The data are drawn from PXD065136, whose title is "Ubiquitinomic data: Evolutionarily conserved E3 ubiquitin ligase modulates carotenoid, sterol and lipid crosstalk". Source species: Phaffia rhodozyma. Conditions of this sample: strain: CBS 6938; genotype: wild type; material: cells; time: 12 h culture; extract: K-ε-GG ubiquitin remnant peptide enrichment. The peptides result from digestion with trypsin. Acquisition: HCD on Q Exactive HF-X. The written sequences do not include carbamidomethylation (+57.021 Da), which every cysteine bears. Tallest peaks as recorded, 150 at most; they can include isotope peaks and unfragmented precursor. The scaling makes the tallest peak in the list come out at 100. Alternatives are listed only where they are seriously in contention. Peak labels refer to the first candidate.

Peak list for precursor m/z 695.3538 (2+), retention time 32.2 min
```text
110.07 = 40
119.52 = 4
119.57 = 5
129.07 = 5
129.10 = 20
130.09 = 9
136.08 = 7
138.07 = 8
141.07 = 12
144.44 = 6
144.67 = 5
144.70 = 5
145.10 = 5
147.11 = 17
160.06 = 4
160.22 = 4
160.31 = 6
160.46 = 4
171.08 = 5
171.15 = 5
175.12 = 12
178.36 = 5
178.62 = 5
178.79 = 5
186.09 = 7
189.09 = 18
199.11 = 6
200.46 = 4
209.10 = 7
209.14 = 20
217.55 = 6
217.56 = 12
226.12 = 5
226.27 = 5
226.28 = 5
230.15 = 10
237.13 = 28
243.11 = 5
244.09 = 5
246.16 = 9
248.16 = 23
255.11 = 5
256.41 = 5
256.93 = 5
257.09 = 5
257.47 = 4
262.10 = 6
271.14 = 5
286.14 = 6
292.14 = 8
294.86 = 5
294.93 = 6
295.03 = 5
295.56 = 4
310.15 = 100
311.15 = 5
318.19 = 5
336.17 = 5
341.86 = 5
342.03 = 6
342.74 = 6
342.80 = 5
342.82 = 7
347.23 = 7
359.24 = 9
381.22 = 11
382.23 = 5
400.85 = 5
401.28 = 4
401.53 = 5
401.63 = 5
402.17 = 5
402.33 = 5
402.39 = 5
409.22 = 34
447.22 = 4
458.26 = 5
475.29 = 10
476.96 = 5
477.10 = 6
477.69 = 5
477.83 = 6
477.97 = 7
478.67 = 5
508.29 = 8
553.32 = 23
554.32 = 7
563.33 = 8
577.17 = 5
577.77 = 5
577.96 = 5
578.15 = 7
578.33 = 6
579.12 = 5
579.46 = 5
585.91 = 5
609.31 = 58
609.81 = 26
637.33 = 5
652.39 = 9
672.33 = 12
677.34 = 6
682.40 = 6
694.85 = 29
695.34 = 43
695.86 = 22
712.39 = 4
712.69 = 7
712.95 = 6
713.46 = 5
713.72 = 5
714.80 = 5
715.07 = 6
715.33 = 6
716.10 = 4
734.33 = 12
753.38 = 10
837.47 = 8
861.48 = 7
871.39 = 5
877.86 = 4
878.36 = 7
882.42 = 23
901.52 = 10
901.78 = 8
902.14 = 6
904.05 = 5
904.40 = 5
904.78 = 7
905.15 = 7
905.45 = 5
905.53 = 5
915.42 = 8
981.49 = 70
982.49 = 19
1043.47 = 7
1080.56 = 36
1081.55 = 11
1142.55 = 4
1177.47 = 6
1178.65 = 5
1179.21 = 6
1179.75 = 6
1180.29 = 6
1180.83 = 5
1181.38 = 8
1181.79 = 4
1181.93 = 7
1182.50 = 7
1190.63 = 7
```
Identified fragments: y1 = 147.11, y2 = 248.16, y3 = 347.23, y4 = 475.29, y6 = 753.38, y7 = 882.42, y8 = 981.49, y9 = 1080.56, y10²⁺ = 609.31, b3 = 310.15, b4 = 409.22, b5 = 508.29, b6 = 637.33, b8 = 915.42, b9 = 1043.47, b10 = 1142.55, y1-H2O = 129.10, y1-NH3 = 130.09, y2-H2O = 230.15, y4-NH3 = 458.26, b3-H2O = 292.14, a2 = 145.10, a4 = 381.22, int(AH) = 209.10, int(HV-CO) = 209.14, int(HV) = 237.13, int(DQ) = 244.09, imm(H) = 110.07, imm(Y) = 136.08, b3 isotope = 311.15, a4 isotope = 382.23, y10²⁺ isotope = 609.81, y8 isotope = 982.49, y9 isotope = 1081.55
Match: TAHVVEYDQVTK 0.99
Modifications: none; Precursor error: -0.4 ppm; Cleavages seen: 9 of 11; Cleavage: one end was not made by the enzyme